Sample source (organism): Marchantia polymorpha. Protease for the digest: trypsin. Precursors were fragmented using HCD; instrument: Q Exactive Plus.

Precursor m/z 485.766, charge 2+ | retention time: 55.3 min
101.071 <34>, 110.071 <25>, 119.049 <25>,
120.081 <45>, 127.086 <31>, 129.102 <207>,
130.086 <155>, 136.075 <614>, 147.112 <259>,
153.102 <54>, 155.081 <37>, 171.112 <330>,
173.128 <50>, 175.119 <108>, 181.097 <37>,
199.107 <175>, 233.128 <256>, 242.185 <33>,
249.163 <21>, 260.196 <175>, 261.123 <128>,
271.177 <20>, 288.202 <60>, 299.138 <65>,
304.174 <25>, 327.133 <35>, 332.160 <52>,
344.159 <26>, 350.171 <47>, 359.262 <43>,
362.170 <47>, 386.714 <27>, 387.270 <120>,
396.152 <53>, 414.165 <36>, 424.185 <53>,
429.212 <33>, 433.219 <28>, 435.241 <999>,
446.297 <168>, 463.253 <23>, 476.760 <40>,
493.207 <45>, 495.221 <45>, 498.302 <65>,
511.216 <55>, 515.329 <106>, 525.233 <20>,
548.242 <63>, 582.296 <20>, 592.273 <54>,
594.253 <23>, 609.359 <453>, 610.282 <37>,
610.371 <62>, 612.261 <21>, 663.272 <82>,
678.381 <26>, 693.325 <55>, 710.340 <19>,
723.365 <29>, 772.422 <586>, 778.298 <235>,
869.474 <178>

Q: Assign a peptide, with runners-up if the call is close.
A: {"TPYYSVLK": "99%"}

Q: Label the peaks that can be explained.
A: 129.102 y1-H2O; 130.086 y1-NH3; 136.075 imm. Y; 147.112 y1; 171.112 a2; 181.097 b2-H2O; 199.107 b2; 233.128 internal PY-CO; 242.185 y2-H2O; 260.196 y2; 261.123 internal PY; 299.138 internal YY-CO; 327.133 internal YY; 332.160 internal YSV-H2O; 344.159 b3-H2O; 350.171 internal YSV; 359.262 y3; 362.170 b3; 386.714 y6++; 396.152 internal YYS-H2O; 414.165 internal YYS; 424.185 internal PYY; 435.241 y7++; 446.297 y4; 463.253 internal YSVL; 476.760 prec-H2O++; 511.216 internal PYYS; 525.233 b4; 594.253 b5-H2O; 609.359 y5; 610.282 internal PYYSV; 612.261 b5; 693.325 b6-H2O; 723.365 internal PYYSVL; 772.422 y6; 869.474 y7
Probable second peptide in the scan: RFEDDDYQVLR, 3+, precursor 485.90. Ions: 175.119 y1; 288.202 y2; 304.174 b2; 387.270 y3; 433.219 b3; 515.329 y4; 548.242 b4; 663.272 b5; 778.298 b6